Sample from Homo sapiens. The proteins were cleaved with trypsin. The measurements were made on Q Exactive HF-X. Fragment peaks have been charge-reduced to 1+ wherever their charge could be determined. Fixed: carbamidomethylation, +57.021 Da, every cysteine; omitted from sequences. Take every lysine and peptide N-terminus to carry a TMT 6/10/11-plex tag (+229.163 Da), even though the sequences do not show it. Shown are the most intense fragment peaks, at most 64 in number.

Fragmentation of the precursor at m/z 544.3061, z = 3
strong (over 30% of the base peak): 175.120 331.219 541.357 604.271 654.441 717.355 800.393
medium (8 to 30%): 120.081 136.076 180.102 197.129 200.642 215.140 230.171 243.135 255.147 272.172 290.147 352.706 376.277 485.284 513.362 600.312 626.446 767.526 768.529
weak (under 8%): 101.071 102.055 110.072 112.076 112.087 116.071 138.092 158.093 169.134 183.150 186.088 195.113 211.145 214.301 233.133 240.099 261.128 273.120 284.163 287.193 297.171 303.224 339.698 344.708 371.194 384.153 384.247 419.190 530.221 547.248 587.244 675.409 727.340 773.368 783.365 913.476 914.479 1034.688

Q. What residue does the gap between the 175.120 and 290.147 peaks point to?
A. Measured gap 115.027 versus residue mass 115.027: a match to aspartate (D).

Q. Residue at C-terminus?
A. That is arginine (R).

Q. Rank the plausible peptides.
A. TPLLLM[Oxidation]LGQEDR
Confidence in the match: 0.99

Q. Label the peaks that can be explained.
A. 175.120 = y1, 290.147 = y2, 419.190 = y3, 547.248 = y4, 604.271 = y5, 717.355 = y6, 331.219 = b1, 541.357 = b3, 654.441 = b4, 767.526 = b5, 158.093 = y1-NH3, 273.120 = y2-NH3, 530.221 = y4-NH3, 587.244 = y5-NH3, 800.393 = y7-CH4SO, 913.476 = y8-CH4SO, 303.224 = a1, 513.362 = a3, 626.446 = a4, 183.150 = internal PL-CO, 186.088 = internal GQ, 211.145 = internal PL, 233.133 = internal LM[Oxidation]-CO, 261.128 = internal LM[Oxidation], 101.071 = Imm-Q, 102.055 = Imm-E, 112.087 = Imm-R-NH3, 230.171 = tag ion

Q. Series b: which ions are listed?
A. b1, b3, b4 and b5.